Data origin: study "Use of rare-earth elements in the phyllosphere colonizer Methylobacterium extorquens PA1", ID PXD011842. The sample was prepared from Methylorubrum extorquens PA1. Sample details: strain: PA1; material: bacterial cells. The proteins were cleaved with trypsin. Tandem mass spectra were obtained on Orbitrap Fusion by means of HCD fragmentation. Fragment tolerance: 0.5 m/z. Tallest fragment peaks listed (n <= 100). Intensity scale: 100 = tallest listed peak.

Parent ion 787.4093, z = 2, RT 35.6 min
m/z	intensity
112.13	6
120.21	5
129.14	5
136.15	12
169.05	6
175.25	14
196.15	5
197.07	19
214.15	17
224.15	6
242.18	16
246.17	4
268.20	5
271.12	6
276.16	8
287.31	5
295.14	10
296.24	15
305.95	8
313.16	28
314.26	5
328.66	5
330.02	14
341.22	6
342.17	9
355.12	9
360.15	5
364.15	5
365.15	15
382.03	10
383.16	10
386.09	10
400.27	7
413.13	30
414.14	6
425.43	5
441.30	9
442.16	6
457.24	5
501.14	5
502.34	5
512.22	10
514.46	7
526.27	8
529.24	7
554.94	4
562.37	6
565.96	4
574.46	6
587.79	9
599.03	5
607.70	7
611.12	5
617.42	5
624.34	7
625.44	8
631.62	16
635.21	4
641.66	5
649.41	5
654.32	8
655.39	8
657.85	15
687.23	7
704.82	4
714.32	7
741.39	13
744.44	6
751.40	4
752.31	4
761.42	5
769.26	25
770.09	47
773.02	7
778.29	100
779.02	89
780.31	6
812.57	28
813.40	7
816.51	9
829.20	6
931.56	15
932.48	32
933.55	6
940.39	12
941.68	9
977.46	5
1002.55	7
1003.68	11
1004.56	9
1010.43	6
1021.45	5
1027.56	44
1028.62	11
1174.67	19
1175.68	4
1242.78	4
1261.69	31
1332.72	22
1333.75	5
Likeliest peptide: QLASFSQASQIHTR
P(correct): 0.99
Modifications: none | Molecular formula: C67H108N22O22 | Theoretical neutral mass: 1572.8009 Da | Share of listed intensity explained: 47% | Cleavages seen: 12 of 13 | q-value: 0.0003 | Residues the ladder does not order: Q1-L2
Peaks accounted for:
  120.21 imm F
  175.25 y1
  214.15 a2
  224.15 b2-18
  242.18 b2
  276.16 y2
  295.14 b3-18
  296.24 b3-17
  313.16 b3
  383.16 b4-17
  400.27 b4
  413.13 y3
  414.14 y3 isotope
  526.27 y4
  529.24 b5-18
  587.79 y10(2+)
  617.42 b6-17
  631.62 y11(2+)
  654.32 y5
  657.85 y12-18(2+)
  741.39 y6
  744.44 b7-18
  778.29 precursor-18(2+)
  812.57 y7
  813.40 y7 isotope
  816.51 b8-17
  940.39 y8
  1027.56 y9
  1028.62 y9 isotope
  1174.67 y10
  1175.68 y10 isotope
  1261.69 y11
  1332.72 y12
  1333.75 y12 isotope